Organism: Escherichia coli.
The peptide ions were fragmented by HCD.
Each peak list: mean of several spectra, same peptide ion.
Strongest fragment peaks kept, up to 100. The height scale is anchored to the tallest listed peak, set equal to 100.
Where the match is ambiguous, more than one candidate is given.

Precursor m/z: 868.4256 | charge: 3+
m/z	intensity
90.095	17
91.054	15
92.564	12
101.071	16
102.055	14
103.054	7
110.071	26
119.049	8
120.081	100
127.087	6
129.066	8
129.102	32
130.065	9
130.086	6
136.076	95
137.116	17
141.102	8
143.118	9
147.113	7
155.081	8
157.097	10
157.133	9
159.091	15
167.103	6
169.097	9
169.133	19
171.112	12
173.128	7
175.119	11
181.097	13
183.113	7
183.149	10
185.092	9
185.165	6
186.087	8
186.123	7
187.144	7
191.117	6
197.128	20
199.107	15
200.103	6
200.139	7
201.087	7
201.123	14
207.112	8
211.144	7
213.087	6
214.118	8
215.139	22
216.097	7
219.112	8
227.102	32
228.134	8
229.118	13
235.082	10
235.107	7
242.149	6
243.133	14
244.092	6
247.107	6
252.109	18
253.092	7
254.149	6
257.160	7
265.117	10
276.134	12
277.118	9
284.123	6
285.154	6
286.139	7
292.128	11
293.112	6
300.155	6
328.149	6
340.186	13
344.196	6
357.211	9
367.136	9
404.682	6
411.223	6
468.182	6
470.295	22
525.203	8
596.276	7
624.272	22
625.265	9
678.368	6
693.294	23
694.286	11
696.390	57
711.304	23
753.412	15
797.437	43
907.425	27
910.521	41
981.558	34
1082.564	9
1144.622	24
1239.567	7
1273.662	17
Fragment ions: imm F (120.081), imm Y (136.076), b9 (907.425), imm H (110.071), b7 (711.304), b7-H2O (693.294), b6 (624.272), b2 (252.109), imm E (102.055), int(PEI) (340.186), b7-H2O iso1 (694.286), b2-NH3 (235.082), int(F[+0.9840]AG) (277.118), b6 iso1 (625.265), b3 (367.136), b5 (525.203), int(GGV) (214.118), int(AGG) (186.087), int(GVE) (286.139), a6 (596.276), int(AGGV) (285.154), int(PEIA) (411.223), int(TPE) (328.149), b4 (468.182), b8++ (404.682)
Sequence: NHDTGVSPVF[+0.9840]AGGVEYAITPEIATR[+0.9840]
Posterior probability: 0.90
Theoretical neutral mass: 2602.2551 Da | Intensity explained: 34% | Source protein: Outer membrane protein A (ompA, P0A910) | Order taken from the database: N1-H2, F10-R25